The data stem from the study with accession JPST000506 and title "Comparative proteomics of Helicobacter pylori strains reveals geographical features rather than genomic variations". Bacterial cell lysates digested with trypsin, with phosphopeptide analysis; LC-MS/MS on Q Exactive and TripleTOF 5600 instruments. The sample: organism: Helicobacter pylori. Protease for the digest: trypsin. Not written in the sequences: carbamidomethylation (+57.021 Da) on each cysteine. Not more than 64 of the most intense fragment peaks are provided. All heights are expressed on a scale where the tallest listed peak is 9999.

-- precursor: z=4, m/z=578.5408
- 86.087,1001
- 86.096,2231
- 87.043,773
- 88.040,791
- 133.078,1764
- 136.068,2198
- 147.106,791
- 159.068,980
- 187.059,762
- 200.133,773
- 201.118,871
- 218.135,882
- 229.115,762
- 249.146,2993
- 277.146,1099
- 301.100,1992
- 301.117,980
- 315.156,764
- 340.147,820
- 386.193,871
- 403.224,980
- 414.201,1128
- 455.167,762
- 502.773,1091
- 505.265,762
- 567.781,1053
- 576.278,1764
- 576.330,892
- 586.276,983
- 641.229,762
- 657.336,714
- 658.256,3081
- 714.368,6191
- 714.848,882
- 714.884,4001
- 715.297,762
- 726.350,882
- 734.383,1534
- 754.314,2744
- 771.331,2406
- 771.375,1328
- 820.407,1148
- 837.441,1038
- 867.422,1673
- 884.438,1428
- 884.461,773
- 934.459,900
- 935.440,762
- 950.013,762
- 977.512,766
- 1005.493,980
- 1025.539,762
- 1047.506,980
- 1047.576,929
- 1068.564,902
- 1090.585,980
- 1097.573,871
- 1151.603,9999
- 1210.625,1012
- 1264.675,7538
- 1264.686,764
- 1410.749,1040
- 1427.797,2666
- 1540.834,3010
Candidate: DANLEDLLYLFNRPAYANAK
Match confidence: 99%
Alternatives: none found
Molecular formula: C105H159N27O32
Mass error: -13.1 ppm
Intensity explained: 48%
Bonds covered: 10 of 19
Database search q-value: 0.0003
Measured neutral mass: 2310.134 Da
Order taken from the database: D1-N3, E5-D6, N12-R13, P14-Y16, A17-K20
Peak assignments: 1151.603 [y10], 1264.675 [y11], 714.368 [y12++], 658.256 [b6], 1540.834 [y13], 754.314 [b7-NH3], 86.096 [imm L/I], 867.422 [b8-NH3], 734.383 [y7], 884.438 [b8], 414.201 [b4], 502.773 [y9++], 567.781 [y10-NH3++], 301.117 [b3], 403.224 [y4], 1047.506 [b9], 88.040 [a1], 505.265 [internal-DLLY], 641.229 [b6-NH3]